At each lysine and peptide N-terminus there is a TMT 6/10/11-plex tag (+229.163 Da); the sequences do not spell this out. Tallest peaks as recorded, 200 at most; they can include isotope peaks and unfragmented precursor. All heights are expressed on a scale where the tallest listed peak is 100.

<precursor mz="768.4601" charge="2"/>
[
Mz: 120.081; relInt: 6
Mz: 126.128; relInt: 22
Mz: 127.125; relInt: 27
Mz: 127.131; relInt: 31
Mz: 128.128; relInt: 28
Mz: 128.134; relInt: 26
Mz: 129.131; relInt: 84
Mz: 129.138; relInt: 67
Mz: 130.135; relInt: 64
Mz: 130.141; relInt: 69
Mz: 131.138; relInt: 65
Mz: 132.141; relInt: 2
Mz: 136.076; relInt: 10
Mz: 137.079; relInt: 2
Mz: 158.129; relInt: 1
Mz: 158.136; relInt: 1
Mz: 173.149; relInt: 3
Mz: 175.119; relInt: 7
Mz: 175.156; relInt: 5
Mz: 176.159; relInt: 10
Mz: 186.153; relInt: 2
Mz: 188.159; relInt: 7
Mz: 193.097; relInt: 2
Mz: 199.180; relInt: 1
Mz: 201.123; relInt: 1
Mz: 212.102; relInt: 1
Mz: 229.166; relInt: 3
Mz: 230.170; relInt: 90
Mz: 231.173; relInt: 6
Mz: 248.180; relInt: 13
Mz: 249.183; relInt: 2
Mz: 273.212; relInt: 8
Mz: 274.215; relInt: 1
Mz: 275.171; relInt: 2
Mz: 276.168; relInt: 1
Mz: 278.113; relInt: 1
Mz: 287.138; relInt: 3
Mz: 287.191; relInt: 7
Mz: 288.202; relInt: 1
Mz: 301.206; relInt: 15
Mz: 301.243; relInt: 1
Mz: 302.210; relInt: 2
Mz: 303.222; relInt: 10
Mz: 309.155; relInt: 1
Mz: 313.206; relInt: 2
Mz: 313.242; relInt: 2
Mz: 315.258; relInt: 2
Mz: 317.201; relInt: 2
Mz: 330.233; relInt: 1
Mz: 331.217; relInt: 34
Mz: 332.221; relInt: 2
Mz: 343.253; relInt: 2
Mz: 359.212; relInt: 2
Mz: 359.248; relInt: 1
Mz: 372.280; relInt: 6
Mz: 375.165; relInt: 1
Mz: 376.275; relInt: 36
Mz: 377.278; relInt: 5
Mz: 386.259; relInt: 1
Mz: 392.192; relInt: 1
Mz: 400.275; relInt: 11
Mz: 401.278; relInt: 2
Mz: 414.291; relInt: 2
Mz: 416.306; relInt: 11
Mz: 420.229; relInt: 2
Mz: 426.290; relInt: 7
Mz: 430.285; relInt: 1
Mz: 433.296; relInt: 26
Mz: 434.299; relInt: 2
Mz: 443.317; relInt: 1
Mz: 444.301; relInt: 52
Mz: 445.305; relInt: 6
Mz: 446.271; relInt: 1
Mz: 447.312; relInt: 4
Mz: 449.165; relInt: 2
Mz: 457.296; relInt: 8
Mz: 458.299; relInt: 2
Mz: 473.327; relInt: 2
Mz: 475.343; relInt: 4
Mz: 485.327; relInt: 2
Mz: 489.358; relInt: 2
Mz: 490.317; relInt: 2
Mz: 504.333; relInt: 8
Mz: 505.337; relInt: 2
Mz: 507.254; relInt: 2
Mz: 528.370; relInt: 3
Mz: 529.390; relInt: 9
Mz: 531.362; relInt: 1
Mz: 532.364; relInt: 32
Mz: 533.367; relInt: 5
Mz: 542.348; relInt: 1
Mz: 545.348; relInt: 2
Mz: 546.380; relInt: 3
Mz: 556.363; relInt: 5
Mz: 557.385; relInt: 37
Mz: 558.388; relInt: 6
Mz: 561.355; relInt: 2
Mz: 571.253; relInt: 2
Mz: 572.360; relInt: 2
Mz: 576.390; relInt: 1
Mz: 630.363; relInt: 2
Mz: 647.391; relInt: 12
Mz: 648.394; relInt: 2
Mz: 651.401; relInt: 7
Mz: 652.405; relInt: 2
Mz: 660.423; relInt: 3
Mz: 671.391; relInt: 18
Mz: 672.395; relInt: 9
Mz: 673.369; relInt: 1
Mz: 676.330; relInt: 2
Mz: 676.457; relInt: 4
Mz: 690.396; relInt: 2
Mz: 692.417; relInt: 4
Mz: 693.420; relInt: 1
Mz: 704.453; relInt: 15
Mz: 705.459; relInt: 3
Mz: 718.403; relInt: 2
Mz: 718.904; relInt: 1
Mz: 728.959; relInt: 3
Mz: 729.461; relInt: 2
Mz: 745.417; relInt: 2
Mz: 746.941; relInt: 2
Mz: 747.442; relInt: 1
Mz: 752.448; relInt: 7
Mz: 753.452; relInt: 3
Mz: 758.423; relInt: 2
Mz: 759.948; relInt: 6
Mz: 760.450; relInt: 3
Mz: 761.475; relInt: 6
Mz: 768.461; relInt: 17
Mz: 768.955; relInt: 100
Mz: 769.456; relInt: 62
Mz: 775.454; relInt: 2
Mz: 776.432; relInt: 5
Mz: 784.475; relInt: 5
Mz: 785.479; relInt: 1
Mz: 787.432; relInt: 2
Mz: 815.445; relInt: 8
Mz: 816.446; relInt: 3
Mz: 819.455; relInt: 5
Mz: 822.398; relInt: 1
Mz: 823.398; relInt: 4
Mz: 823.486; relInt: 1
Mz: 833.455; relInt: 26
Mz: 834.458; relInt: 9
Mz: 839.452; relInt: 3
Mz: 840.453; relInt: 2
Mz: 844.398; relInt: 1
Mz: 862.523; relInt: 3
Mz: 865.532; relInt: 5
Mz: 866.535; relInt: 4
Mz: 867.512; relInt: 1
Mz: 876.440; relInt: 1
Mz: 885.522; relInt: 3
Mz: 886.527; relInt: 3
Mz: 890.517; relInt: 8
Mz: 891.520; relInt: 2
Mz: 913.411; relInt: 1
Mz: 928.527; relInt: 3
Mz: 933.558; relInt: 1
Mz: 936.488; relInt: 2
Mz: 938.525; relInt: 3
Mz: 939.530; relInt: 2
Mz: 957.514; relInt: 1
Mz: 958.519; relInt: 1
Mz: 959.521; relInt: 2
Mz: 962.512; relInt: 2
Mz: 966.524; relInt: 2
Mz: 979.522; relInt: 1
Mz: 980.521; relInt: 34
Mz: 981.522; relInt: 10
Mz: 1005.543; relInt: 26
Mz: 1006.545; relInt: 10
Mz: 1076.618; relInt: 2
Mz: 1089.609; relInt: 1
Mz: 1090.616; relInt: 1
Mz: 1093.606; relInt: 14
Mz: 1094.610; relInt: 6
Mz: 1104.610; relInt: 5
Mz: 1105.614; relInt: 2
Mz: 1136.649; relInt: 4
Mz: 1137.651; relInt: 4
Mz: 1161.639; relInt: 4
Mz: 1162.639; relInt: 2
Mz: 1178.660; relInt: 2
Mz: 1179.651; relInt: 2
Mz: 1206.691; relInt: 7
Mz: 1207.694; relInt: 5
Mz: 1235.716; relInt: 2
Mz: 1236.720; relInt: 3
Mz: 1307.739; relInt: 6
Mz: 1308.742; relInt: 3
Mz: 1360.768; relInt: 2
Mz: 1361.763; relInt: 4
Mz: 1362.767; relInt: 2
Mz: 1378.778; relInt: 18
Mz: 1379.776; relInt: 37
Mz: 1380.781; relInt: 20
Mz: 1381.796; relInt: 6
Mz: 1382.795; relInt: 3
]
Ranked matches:
1. AVGVDITFGAK, very strong
PTMs: only the fixed ones; Calculated monoisotopic mass: 1534.9125 Da; Backbone bonds with an ion: 10 of 10; Source protein: GH10454p (Dmel\CG10562, Q961Q8); Protein positions: 108-118; Organism: Drosophila melanogaster; Precursor neutral mass: 1534.906 Da; Residues whose order the peaks leave open: none
Explained peaks: 120.081 is imm. F | 126.128 is reporter ion | 127.125 is reporter ion | 127.131 is reporter ion | 128.128 is reporter ion | 128.134 is reporter ion | 129.131 is reporter ion | 129.138 is reporter ion | 130.135 is reporter ion | 130.141 is reporter ion | 131.138 is reporter ion | 132.141 is reporter ion iso1 | 230.170 is intact tag | 231.173 is intact tag iso1 | 273.212 is a1+ | 274.215 is a1+ iso1 | 301.206 is b1+ | 302.210 is b1+ iso1 | 359.248 is y1-NH3+ | 372.280 is a2+ | 376.275 is y1+ | 377.278 is y1+ iso1 | 400.275 is b2+ | 401.278 is b2+ iso1 | 430.285 is y2-NH3+ | 447.312 is y2+ | 457.296 is b3+ | 458.299 is b3+ iso1 | 504.333 is y3+ | 505.337 is y3+ iso1 | 528.370 is a4+ | 556.363 is b4+ | 651.401 is y4+ | 652.405 is y4+ iso1 | 671.391 is b5+ | 672.395 is b5+ iso1 | 752.448 is y5+ | 753.452 is y5+ iso1 | 759.948 is p-NH3++ | 760.450 is p-NH3++ iso1 | 768.461 is p++ | 784.475 is b6+ | 785.479 is b6+ iso1 | 865.532 is y6+ | 866.535 is y6+ iso1 | 867.512 is b7-H2O+ | 885.522 is b7+ | 886.527 is b7+ iso1 | 1089.609 is b9+ | 1090.616 is b9+ iso1 | 1136.649 is y9+ | 1137.651 is y9+ iso1 | 1235.716 is y10+ | 1236.720 is y10+ iso1

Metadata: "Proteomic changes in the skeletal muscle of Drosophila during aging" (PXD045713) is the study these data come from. The sample derives from Drosophila melanogaster. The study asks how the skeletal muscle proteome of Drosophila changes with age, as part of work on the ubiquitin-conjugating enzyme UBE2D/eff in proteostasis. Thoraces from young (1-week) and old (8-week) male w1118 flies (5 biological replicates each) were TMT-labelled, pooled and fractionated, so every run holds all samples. Conditions of this sample: run type: fraction series; strain: w1118; material: thorax (skeletal muscle), male; mixed conditions: age 1 week and 8 weeks; fraction: 2. Digestion: trypsin. Instrument used: Orbitrap Fusion. Fragmentation used: HCD.